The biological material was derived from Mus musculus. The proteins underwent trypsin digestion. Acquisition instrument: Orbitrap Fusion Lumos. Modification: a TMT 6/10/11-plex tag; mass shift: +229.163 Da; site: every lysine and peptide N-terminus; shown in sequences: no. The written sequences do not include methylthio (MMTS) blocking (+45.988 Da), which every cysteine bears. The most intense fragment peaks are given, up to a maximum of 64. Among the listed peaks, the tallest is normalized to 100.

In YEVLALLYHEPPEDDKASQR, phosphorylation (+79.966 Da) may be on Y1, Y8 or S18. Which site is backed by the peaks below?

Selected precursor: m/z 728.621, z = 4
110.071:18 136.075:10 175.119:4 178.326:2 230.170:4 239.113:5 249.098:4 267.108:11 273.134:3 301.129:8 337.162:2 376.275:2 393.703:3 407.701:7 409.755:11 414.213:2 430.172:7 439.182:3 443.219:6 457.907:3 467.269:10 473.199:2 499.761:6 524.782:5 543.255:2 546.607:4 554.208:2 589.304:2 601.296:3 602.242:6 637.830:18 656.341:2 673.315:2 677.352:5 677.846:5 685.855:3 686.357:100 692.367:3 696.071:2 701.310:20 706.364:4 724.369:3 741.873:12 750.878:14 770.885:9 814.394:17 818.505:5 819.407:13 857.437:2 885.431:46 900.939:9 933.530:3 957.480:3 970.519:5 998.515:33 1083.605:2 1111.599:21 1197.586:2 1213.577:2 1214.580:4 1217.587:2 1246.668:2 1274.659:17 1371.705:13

The ions b5 at 885.431, b6 at 998.515 and b7 at 1111.599 fit Y1 and not Y8. A modification at Y1 accounts for y10^2 at 686.357, b5 at 885.431 and b7 at 1111.599, whereas one at S18 does not. Answer: Y1 (Y[Phospho]EVLALLYHEPPEDDKASQR).

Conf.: 99%
Marked peaks: imm(H) (110.07), imm(Y) (136.08), y1 (175.12), intact tag (230.17), int HE-CO (239.11), int HE-H2O (249.10), int HE (267.11), int YH-CO (273.13), int YH (301.13), y5^2 (409.76), int LYH (414.21), int YHE (430.17), int PPED (439.18), y10^3 (457.91), y6^2 (467.27), b1 (473.20), y7^2 (524.78), int LYHE (543.26), y12^3 (546.61), int PPEDD (554.21), y8^2 (589.30), b2 (602.24), y9^2 (637.83), a3 (673.32), y10-H2O^2 (677.35), y10-NH3^2 (677.85), y10^2 (686.36), b3 (701.31), b9^2 (706.36), precursor-NH3^4 (724.37), y11-H2O^2 (741.87), y11^2 (750.88), b10^2 (770.89), b4 (814.39), y5 (818.51), b11^2 (819.41), a5 (857.44), b5 (885.43), y13^2 (900.94), y6 (933.53), y14^2 (957.48), a6 (970.52), b6 (998.52), a7 (1083.61), b7 (1111.60), a8 (1246.67), b8 (1274.66), y10 (1371.71)